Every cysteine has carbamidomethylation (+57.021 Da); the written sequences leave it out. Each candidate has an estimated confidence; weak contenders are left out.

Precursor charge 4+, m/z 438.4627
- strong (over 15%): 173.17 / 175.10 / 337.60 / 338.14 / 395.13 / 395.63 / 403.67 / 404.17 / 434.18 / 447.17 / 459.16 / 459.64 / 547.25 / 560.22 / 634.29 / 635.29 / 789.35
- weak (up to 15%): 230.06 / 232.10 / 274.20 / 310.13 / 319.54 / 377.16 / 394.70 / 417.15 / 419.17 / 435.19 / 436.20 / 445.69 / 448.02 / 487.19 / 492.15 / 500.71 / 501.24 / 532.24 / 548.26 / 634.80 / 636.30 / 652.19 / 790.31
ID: HGDHLNDQTVSLCVR (prob. 99%)
Mods: only the fixed ones
Molecular formula: C71H115N25O25S
Mass error: +0.0 ppm
Measured neutral mass: 1749.822 Da
Order not fixed by the main ion series: H1-D3, T9-V10
Ion assignments: 634.29 y5; 395.13 b7^2; 434.18 y3; 447.17 b4; 337.60 b6^2; 459.16 b8^2; 547.25 y4; 560.22 b5; 789.35 b7; 175.10 y1; 500.71 b9-18^2; 448.02 b4 iso1; 435.19 y3 iso1; 532.24 a5; 310.13 b3; 548.26 y4 iso1; 274.20 y2; 419.17 a4; 417.15 y3-17

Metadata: Biological source: Trichodesmium erythraeum IMS101. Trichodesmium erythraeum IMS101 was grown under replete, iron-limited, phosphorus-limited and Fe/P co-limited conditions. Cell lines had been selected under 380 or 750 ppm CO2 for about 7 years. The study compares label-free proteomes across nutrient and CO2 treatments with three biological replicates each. The sample: strain: IMS101. Digest: trypsin. Acquisition instrument: Orbitrap Fusion. Expect fragment mass errors of up to 0.5 m/z.